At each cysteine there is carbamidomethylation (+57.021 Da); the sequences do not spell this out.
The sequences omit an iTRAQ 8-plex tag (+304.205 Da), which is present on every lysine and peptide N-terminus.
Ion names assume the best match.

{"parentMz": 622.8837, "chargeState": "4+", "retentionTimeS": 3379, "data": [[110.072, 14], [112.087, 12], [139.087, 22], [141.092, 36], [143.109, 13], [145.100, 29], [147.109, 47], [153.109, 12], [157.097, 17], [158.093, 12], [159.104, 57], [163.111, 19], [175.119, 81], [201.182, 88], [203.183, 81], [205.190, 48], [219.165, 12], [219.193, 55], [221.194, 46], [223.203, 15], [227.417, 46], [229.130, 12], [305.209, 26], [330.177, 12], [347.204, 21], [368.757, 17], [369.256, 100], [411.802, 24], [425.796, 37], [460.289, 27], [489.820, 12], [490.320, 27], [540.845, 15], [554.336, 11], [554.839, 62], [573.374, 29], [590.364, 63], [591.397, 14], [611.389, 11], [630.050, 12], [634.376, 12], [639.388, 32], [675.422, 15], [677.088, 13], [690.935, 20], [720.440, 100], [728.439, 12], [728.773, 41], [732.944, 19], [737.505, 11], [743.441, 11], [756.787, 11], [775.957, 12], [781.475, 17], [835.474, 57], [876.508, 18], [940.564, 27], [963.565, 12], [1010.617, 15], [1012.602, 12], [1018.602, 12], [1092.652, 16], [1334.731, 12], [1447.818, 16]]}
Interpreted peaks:
175.119  y1 +R
347.204  y3 +TA
460.289  y4 +L
573.374  y5 +L
720.440  y6 +F
835.474  y7 +D
634.376  y8++ +K
690.935  y9++ +I
876.508  y12++ +IEE
737.505  b1 +K
369.256  b1++
425.796  b2++ +I
490.320  b3++ +E
554.839  b4++ +E
611.389  b5++ +I
590.364  b7+++ +KD
639.388  b8+++ +F
677.088  b9+++ +L
158.093  y1-NH3
229.130  y2-NH3
330.177  y3-NH3
112.087  Imm-R-NH3
305.209  cleaved tag
Ranked matches:
#1 KIEEIKDFLLTAR | 99%
Modified residues: only the fixed ones
Monoisotopic mass: 2487.5193 Da
Intensity explained: 44%
Protein match: Large ribosomal subunit protein eL38 (RPL38, A0A8C2SBG0)
Position in protein: 4-16
Taxon: Capra hircus
Observed mass: 2487.506 Da

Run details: The biological material was derived from Capra hircus. Digestion was done with trypsin. Measurements were performed with Q Exactive HF as the instrument.